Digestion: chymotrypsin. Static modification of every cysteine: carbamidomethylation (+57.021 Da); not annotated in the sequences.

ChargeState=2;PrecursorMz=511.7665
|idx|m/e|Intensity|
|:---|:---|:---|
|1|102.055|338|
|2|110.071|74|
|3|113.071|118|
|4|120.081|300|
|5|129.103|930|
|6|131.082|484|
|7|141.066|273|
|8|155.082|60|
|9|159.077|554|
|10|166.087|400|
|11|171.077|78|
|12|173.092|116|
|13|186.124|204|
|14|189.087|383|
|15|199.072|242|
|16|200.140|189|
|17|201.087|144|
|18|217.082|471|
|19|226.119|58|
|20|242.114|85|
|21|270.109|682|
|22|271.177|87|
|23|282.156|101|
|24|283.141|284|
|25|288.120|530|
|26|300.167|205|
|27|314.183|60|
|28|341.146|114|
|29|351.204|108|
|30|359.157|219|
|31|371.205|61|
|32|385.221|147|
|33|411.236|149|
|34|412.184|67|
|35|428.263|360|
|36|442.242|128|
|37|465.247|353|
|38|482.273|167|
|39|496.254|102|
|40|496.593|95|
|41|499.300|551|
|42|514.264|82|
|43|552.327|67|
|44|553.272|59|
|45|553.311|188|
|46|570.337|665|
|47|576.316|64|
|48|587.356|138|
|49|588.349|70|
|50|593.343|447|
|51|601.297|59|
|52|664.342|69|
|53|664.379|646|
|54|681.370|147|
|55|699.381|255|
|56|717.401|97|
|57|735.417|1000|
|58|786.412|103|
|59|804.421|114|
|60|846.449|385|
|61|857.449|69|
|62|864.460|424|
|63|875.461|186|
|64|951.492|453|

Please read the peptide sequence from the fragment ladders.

A precursor at m/z 511.7665 with charge 2+ means a neutral mass of 1021.518 Da.

y ions, from the C-terminus, starting at water plus a proton (19.018):
y1 166.087: +147.069 = F
y3 351.204: +185.117 = a mass that would fit G + K
y4 465.247: +114.043 = N
y5 593.343: +128.096 = K
y6 664.379: +71.036 = A
y7 735.417: +71.038 = A
y8 864.460: +129.043 = E
y9 951.492: +87.032 = S
Whole peptide (MH+) minus the last y ion: 71.03 = A

b ions, from the N-terminus, starting at a proton (1.007):
b2 159.077: +158.070 = a mass that would fit A + S, or G + T
b3 288.120: +129.043 = E
b4 359.157: +71.037 = A
b ion 857.449: +498.292 = unidentified residues
Last b -> MH+ - H2O (whole peptide): 147.07 = F

Combined: ASEAAKN{185.117}F. These steps give only the mass of each gap.

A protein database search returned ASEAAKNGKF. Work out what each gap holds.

- GK: calculated 185.116, observed 185.117
Its calculated mass is 1021.519 Da, and the precursor gives 1021.518.

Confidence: 99%
Annotated peaks: immonium E 102.055, immonium F 120.081, a2 131.082, b2-H2O 141.066, b2 159.077, y1 166.087, internal EA-CO 173.092, internal GK 186.124, internal SE-CO 189.087, internal SE-H2O 199.072, internal AK 200.140, internal EA 201.087, internal SE 217.082, b3-H2O 270.109, internal AAK 271.177, b3 288.120, internal KNG 300.167, internal AKN 314.183, b4-H2O 341.146, y3 351.204, b4 359.157, internal AKNG 371.205, internal AAKN 385.221, b5-H2O 412.184, internal KNGK 428.263, y4 465.247, y5-NH3 576.316, y5 593.343, y6 664.379, y7 735.417, y8-H2O 846.449, b9 857.449, y8 864.460, y9 951.492